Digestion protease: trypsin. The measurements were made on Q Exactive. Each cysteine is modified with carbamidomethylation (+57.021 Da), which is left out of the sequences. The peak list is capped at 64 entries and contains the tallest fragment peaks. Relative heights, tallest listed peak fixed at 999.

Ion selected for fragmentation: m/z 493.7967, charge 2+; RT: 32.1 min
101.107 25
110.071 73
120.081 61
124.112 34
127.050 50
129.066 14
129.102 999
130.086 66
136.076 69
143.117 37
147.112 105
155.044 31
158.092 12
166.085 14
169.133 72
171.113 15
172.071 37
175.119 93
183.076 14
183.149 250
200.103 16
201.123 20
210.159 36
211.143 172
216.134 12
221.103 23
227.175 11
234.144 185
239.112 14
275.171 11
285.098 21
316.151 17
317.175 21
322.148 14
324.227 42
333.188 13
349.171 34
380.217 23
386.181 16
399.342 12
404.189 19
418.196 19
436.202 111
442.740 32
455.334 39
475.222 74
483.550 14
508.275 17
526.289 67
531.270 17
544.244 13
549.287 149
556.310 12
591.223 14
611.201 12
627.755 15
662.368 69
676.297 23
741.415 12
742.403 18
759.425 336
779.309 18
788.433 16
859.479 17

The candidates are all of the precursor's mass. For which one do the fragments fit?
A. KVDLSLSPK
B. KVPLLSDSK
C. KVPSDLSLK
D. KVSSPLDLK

Best fit: B

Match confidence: 0.99
Identified fragments: 147.112 (y1 +K), 234.144 (y2 +S), 349.171 (y3 +D), 436.202 (y4 +S), 549.287 (y5 +L), 662.368 (y6 +L), 759.425 (y7 +P), 380.217 (y7^2), 129.102 (y1-18), 130.086 (y1-17), 216.134 (y2-18), 418.196 (y4-18), 531.270 (y5-18), 741.415 (y7-18), 742.403 (y7-17), 210.159 (b2-18), 211.143 (b2-17), 101.107 (a1), 316.151 (internal LSD), 324.227 (internal PLL), 526.289 (internal PLLSD)